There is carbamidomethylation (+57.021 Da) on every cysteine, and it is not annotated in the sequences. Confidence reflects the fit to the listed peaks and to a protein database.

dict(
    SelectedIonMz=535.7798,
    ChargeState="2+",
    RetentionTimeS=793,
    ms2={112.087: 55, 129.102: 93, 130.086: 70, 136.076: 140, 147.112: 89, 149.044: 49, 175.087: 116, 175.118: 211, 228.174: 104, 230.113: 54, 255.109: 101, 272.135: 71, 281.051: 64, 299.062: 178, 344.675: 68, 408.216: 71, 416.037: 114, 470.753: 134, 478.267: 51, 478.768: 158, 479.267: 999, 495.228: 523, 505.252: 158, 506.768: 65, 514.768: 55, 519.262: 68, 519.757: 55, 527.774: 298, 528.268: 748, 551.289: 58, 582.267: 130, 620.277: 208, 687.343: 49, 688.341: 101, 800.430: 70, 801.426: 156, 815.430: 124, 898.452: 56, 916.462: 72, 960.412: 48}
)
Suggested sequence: DRLHLCTR (very likely)
Mods: only the fixed ones
Chemical formula: C43H75N17O13S
Monoisotopic mass: 1069.5451 Da
Explained intensity: 11%
Cleavages seen: 3 of 7
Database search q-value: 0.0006
Protein: Kazal-like domain-containing protein (A0A3Q2LLY5)
Protein's organism: Equus caballus
Peak assignments:
| m/z | ion |
|---|---|
| 112.087 | Imm-R-NH3 |
| 175.118 | y1 |
| 255.109 | b2-NH3 |
| 272.135 | b2 |
| 478.267 | y7^2 |
| 505.252 | b4-NH3 |

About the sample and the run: The sample derives from Equus caballus. Ejaculates separated into seminal plasma and sperm pellet; proteins digested and analysed by Vanquish nanoLC with Orbitrap Exploris 240 in DDA mode; Sequest HT search against horse UniProt proteome, 1% FDR. Sample conditions: material: seminal plasma. Protease: trypsin. The data were collected using HCD fragmentation.